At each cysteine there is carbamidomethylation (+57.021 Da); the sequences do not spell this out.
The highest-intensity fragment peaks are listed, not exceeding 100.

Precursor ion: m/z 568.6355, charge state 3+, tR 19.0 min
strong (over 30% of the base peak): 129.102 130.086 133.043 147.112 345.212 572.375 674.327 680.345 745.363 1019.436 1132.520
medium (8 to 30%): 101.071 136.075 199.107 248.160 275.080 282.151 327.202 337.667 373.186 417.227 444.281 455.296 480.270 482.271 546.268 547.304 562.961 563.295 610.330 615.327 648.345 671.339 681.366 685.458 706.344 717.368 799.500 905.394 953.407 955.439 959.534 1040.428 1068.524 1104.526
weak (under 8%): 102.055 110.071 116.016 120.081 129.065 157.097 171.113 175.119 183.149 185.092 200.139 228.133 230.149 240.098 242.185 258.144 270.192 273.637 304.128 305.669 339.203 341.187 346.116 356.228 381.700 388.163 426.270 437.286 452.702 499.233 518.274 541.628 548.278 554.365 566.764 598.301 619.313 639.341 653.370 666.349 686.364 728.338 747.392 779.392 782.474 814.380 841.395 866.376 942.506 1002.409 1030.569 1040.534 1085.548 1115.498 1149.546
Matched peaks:
101.07  Imm-Q
102.06  Imm-E
129.10  y1-H2O
130.09  y1-NH3
133.04  Imm-C(cam)
147.11  y1
171.11  internal PT-CO
199.11  internal PT
200.14  internal NI-CO
228.13  internal NI
230.15  y2-H2O
242.19  internal IK
248.16  y2
270.19  b2
273.64  b4 2+
275.08  internal CN
327.20  y3-H2O
337.67  b5 2+
345.21  y3
346.12  internal ACN
356.23  internal NIK
373.19  b6 2+
388.16  internal CNI
417.23  b3
426.27  y4-H2O
444.28  y4
455.30  internal NIKV
480.27  y8 2+
482.27  b4-CH4SO
518.27  a4
546.27  b4
547.30  prec-CH4SO 3+
554.37  y5-H2O
562.96  prec-NH3 3+
566.76  b9 2+
572.38  y5
610.33  b5-CH4SO
671.34  b11-H2O 2+
674.33  b5
680.35  b11 2+
681.37  b6-CH4SO
685.46  y6
717.37  a6
728.34  b6-NH3
745.36  b6
779.39  b13 2+
782.47  y7-NH3
799.50  y7
841.40  b7-CH4SO
905.39  b7
942.51  y8-NH3
955.44  b8-CH4SO
959.53  y8
1002.41  b8-NH3
1019.44  b8
1030.57  y9
1068.52  b9-CH4SO
1104.53  a9
1115.50  b9-NH3
1132.52  b9
Candidates:
  RLM[Oxidation]EQACNIKVPTK: 99%
Mods: oxidation on M3
Formula: C71H126N22O22S2
Bonds covered: 12 of 13
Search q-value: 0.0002
From protein: Rab GTPase-activating protein 1-like (RABGAP1L, Q5R372)
Location: 771-784
Organism: Homo sapiens
Stretches of unproven order: R1-L2

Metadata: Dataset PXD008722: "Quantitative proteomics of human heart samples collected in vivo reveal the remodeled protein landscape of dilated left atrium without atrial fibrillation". Organism of origin: Homo sapiens. Digestion enzyme: trypsin. Which instrument and fragmentation? Q Exactive and HCD.